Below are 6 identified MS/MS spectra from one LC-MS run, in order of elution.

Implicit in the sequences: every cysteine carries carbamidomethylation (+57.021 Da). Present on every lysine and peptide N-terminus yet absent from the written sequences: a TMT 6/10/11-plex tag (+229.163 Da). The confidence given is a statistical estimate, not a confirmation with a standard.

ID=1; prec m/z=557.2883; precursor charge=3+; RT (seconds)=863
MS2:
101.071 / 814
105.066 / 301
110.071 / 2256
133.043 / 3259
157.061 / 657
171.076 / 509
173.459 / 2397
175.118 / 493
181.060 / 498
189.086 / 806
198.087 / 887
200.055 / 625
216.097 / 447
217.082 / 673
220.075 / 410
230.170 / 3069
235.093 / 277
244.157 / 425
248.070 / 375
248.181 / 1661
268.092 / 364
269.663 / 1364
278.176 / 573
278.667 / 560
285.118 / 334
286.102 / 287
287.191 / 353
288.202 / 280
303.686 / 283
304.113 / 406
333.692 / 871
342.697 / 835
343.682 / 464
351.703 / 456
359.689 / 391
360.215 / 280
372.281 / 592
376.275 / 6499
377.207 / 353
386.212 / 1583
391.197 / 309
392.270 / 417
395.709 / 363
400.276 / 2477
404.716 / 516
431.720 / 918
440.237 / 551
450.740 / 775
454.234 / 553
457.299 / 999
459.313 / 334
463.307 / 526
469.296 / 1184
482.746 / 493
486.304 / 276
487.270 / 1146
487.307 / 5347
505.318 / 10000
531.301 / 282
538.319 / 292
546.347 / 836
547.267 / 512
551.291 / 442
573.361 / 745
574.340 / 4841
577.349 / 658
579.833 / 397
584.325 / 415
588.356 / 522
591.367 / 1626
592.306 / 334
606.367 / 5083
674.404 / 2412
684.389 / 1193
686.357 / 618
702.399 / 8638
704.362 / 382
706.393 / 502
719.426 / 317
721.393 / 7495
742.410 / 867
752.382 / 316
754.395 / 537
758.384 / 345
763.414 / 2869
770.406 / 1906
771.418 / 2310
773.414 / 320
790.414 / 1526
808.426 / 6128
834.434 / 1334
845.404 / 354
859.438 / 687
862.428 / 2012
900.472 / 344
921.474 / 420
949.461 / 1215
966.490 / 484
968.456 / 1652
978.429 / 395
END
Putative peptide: GLSSQCSN[Deamidated]TEK - 0.99
Modified residues: deamidation on N8
Chemical formula: C62[13C]8H118N16[15N]2O26S
Calculated mass: 1668.8394 Da
Peak labels:
y1 +K 376.275
y2 +E 505.318
y3 +T 606.367
y3 2+ 303.686
y4 +N[Deamidated] 721.393
y5 +S 808.426
y5 2+ 404.716
y6 +C 968.456
b1 +G 287.191
b2 +L 400.276
b3 +S 487.307
b4 +S 574.340
b5 +Q 702.399
b6 +C 862.428
b7 +S 949.461
y2-H2O 2+ 244.157
y3-H2O 588.356
y4-NH3 704.362
y5-H2O 790.414
y5-H2O 2+ 395.709
b3-H2O 469.296
b5-H2O 684.389
b6-NH3 845.404
a2 372.281
a3 459.313
a4 546.347
a5 674.404
a6 834.434
internal N[Deamidated]T-CO 189.086
internal SQ-H2O 198.087
internal SQ 216.097
internal N[Deamidated]T 217.082
internal CS-CO 220.075
internal CS 248.070
internal SN[Deamidated]T-H2O 286.102
internal SN[Deamidated]T 304.113
Imm-Q 101.071
Imm-C(cam) 133.043
intact tag 230.170

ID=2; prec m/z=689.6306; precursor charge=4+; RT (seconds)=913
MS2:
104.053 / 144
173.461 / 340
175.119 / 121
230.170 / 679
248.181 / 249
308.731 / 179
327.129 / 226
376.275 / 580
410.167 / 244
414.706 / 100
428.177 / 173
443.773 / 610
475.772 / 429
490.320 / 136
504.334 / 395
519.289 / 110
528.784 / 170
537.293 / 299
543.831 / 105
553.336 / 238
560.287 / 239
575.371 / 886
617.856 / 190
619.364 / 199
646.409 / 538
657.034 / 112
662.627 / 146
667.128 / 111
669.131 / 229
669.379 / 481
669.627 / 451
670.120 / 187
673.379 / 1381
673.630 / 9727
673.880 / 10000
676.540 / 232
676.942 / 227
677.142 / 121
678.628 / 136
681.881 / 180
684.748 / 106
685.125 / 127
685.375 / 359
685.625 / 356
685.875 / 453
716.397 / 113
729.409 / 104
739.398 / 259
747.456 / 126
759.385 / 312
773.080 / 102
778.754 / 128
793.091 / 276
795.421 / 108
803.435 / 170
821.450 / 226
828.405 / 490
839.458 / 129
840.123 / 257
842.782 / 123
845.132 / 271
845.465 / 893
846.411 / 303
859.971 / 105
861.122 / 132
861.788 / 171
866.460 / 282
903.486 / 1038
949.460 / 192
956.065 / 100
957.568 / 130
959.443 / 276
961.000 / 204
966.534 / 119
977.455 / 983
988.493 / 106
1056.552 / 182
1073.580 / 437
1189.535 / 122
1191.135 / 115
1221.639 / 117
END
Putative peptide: M[Oxidation]KTN[Deamidated]SLQNEEKEENK - 0.90
Modified residues: oxidation on M1 and deamidation on N4
Chemical formula: C105[13C]16H203N25[15N]4O40S
Calculated mass: 2754.4881 Da
Peak labels:
y1 +K 376.275
y2 +N 490.320
y3 +E 619.364
y5 2+ +KE 553.336
y6 2+ +E 617.856
y8 2+ +NE 739.398
y9 2+ +Q 803.435
y10 2+ +L 859.971
y11 2+ +S 903.486
y12 2+ +N[Deamidated] 961.000
b4 2+ 475.772
b5 2+ +S 519.289
y7-H2O 2+ 673.379
prec-CH4SO 4+ 673.630
prec-H2O 4+ 685.125
prec-NH3 4+ 685.375
Imm-M 104.053
intact tag 230.170
prec-CH4SO 4+ iso1 673.880
prec-NH3 4+ iso1 685.625
prec-NH3 4+ iso2 685.875

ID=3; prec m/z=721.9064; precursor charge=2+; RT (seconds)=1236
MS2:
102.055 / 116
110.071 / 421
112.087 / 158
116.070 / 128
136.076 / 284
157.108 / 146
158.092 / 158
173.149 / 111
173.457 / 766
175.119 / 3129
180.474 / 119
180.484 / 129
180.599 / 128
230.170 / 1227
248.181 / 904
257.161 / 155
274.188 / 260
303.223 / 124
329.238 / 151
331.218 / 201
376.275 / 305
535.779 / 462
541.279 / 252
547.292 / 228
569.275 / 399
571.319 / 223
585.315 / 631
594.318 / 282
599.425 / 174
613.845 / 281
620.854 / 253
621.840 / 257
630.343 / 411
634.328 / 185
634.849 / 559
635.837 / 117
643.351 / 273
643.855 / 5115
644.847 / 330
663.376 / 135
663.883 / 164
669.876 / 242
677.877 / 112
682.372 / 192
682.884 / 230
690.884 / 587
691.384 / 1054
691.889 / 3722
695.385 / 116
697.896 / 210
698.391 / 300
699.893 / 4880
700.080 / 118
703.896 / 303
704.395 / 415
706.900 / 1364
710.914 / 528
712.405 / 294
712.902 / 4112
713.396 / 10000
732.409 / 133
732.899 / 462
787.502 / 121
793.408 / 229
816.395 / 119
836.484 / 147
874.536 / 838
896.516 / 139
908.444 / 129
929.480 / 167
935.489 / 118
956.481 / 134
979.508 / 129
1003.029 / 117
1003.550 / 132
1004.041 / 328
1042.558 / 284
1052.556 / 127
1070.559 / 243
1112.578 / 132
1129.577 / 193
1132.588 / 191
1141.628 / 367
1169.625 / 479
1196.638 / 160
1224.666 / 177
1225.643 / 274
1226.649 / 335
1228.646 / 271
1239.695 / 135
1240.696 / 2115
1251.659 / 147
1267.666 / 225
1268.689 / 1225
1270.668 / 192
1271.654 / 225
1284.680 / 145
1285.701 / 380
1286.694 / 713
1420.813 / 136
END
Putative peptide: TSESSTILVVR + a sodium ion in place of a proton (+21.982 Da) (site open) - 0.90
Peak labels:
y1 +R 175.119
y2 +V 274.188
y5 +ILV 599.425
y7 +ST 787.502
y8 +S 874.536
b1 +T 331.218
b3 +SE[Cation:Na] 569.275
b8 1070.559
b9 +V 1169.625
b10 +V 1268.689
y1-H2O 157.108
y1-NH3 158.092
y2-NH3 257.161
a1 303.223
a3 541.279
a8 1042.558
a9 1141.628
a10 1240.696
prec-H2O 2+ 712.902
prec-NH3 2+ 713.396
Imm-R-NH3 112.087
intact tag 230.170

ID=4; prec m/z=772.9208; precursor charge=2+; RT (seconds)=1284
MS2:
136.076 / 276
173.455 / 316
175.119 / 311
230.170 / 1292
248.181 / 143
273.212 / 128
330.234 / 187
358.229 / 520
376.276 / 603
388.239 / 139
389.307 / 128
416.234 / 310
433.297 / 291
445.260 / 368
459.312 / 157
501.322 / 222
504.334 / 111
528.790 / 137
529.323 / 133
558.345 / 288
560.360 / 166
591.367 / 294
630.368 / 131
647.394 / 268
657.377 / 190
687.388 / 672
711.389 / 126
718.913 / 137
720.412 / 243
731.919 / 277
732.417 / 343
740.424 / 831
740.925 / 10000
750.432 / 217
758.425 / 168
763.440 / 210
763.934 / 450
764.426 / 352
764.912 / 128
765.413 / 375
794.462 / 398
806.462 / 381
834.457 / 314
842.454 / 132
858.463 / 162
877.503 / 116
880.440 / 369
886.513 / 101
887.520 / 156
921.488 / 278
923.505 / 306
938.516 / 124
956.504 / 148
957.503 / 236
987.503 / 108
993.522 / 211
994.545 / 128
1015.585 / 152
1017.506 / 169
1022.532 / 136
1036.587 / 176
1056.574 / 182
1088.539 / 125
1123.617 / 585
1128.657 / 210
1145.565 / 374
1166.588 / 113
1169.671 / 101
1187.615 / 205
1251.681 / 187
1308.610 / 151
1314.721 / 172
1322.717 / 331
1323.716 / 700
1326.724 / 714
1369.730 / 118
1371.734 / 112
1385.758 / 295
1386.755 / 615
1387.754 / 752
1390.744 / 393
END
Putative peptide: QSLEFSTM[Oxidation]K - 0.90
Modified residues: oxidation on M8
Chemical formula: C62[13C]8H115N13[15N]2O21S
Calculated mass: 1543.8322 Da
Peak labels:
y1 +K 376.276
y4 +STM[Oxidation] 711.389
y5 +F 858.463
y6 +E 987.503
y8 +SL 1187.615
b1 +Q 358.229
b2 +S 445.260
b3 +L 558.345
b4 +E 687.388
b5 +F 834.457
b6 +S 921.488
b7 +T 1022.532
y2-CH4SO 459.312
y3-CH4SO 560.360
y4-CH4SO 647.394
y5-CH4SO 794.462
y6-CH4SO 923.505
y7-CH4SO 1036.587
y8-CH4SO 1123.617
a1 330.234
a5 806.462
a7 994.545
prec-CH4SO 2+ 740.925
intact tag 230.170

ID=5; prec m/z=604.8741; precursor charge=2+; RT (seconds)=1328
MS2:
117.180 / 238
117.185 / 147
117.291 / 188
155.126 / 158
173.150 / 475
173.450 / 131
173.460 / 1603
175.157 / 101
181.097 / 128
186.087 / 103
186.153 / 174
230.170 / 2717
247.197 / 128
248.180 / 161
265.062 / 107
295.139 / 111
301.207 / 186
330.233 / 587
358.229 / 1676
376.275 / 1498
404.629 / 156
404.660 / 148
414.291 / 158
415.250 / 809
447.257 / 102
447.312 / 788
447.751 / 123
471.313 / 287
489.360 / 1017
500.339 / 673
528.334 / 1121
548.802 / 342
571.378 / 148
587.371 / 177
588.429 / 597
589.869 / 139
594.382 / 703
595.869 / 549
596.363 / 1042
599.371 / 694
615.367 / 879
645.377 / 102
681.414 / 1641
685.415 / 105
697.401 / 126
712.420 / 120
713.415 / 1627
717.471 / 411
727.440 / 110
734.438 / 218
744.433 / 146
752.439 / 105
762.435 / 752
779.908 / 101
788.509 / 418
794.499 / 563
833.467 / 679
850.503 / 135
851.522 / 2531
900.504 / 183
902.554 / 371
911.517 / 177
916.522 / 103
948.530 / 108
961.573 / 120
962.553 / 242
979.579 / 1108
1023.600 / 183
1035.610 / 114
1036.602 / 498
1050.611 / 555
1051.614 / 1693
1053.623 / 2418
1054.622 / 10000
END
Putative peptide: QGLSFAK - 0.99
Modified residues: only the fixed ones
Chemical formula: C50[13C]8H95N11[15N]2O14
Calculated mass: 1207.7331 Da
Peak labels:
y1 +K 376.275
y2 +A 447.312
y3 +F 594.382
y4 +S 681.414
y5 +L 794.499
y6 +G 851.522
b1 +Q 358.229
b2 +G 415.250
b3 +L 528.334
b4 +S 615.367
b5 +F 762.435
b6 +A 833.467
a1 330.233
a3 500.339
a4 587.371
a5 734.438
prec-H2O 2+ 595.869
prec-NH3 2+ 596.363
intact tag 230.170

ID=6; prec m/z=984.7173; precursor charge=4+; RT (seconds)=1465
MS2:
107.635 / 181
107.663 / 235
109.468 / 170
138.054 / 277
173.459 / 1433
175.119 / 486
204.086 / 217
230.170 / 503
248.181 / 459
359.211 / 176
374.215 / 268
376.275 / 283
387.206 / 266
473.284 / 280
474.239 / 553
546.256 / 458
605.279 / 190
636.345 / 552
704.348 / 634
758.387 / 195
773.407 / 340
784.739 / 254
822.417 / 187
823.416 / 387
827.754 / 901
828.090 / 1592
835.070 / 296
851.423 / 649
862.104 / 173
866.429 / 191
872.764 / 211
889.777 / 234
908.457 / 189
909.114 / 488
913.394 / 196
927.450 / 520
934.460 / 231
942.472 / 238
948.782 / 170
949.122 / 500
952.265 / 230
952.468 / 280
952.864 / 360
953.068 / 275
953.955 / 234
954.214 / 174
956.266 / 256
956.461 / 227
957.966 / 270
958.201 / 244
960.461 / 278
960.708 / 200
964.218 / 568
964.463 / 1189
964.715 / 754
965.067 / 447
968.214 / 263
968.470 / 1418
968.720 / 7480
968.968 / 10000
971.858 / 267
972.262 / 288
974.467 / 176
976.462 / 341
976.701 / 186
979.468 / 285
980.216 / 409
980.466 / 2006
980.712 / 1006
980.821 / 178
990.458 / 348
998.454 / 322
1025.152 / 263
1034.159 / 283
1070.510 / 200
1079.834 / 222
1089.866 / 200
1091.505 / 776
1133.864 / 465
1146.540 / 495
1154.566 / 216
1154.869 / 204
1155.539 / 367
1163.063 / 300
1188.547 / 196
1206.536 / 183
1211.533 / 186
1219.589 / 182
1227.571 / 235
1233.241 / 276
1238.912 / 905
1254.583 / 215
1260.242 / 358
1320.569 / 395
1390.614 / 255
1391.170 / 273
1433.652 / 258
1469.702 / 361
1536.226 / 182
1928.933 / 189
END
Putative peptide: EDMVFM[Oxidation]PDEDERKEYILNDTGCHYVGAAR selected as M+1 - 0.99
Modified residues: oxidation on M6
Chemical formula: C163[13C]8H262N42[15N]2O56S3
Calculated mass: 3933.8378 Da
Peak labels:
y1 +R 175.119
y4 +GAA 374.215
y5 +V 473.284
y6 +Y 636.345
y7 +H 773.407
y7 2+ 387.206
y9 +GC 990.458
y10 +T 1091.505
y10 2+ 546.256
y11 +D 1206.536
y12 +N 1320.569
y13 +L 1433.652
y18 3+ 784.739
y19 3+ +E 827.754
y21 3+ +ED 909.114
b1 +E 359.211
b2 +D 474.239
b3 +M 605.279
b4 +V 704.348
b5 +F 851.423
b6 +M[Oxidation] 998.454
b19 3+ 948.782
b24 3+ 1154.869
b6-CH4SO 934.460
b8-CH4SO 1146.540
a5 823.416
prec-CH4SO 4+ 968.470
prec-NH3 4+ 980.216
intact tag 230.170
y19 3+ iso1 828.090
b19 3+ iso1 949.122
prec-CH4SO 4+ iso1 968.720
prec-CH4SO 4+ iso2 968.968
prec-NH3 4+ iso1 980.466
prec-NH3 4+ iso2 980.712

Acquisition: Taxonomy: Homo sapiens. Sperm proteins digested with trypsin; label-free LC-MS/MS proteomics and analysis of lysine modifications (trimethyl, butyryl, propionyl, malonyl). Conditions of this sample: material: sperm from semen; clinical group: normal. Proteins were digested with trypsin. The fragmentation method was HCD, and the measurements were made on Orbitrap Fusion.